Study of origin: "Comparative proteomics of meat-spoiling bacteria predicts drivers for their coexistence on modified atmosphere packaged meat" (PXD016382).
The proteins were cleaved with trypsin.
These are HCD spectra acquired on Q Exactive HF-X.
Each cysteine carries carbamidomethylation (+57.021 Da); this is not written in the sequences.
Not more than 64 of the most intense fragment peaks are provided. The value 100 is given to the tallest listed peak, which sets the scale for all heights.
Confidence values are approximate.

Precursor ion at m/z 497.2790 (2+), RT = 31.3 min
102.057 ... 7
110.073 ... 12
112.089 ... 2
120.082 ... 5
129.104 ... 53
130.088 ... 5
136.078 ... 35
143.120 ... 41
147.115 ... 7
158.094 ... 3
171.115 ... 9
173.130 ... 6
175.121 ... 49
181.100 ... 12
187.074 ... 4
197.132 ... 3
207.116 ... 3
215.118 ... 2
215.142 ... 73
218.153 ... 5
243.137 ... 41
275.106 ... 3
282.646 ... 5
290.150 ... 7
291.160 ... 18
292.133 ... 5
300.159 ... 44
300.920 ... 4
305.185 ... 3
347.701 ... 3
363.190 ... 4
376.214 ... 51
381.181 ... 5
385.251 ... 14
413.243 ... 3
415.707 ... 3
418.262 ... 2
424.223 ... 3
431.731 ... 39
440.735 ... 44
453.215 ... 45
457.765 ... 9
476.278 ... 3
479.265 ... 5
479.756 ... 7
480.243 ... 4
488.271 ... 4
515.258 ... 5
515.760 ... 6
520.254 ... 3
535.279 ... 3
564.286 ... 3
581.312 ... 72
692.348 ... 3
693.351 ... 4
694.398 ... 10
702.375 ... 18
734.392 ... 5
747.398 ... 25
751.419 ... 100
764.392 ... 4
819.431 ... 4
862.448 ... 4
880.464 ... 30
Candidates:
#1 LEGIKYDR, 0.99
Elemental formula: C44H72N12O14
Precursor mass error: +14.4 ppm
Intensity explained: 76%
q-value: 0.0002
From protein: lipoate--protein ligase (RAK27_07330, A0AAW9K2E4)
Assigned peaks: 102.057 -> E immonium; 112.089 -> R-NH3 immonium; 136.078 -> Y immonium; 143.120 -> GI-CO internal; 158.094 -> y1-NH3; 171.115 -> GI internal; 175.121 -> y1; 187.074 -> EG internal; 215.142 -> a2; 243.137 -> b2; 282.646 -> y4-NH3++; 290.150 -> y2; 291.160 -> y4++; 300.159 -> b3; 347.701 -> y5++; 376.214 -> y6++; 385.251 -> a4; 413.243 -> b4; 431.731 -> y7-H2O++; 440.735 -> y7++; 453.215 -> y3; 488.271 -> precursor-H2O++; 564.286 -> y4-NH3; 581.312 -> y4; 694.398 -> y5; 734.392 -> y6-NH3; 751.419 -> y6; 819.431 -> b7; 862.448 -> y7-H2O; 880.464 -> y7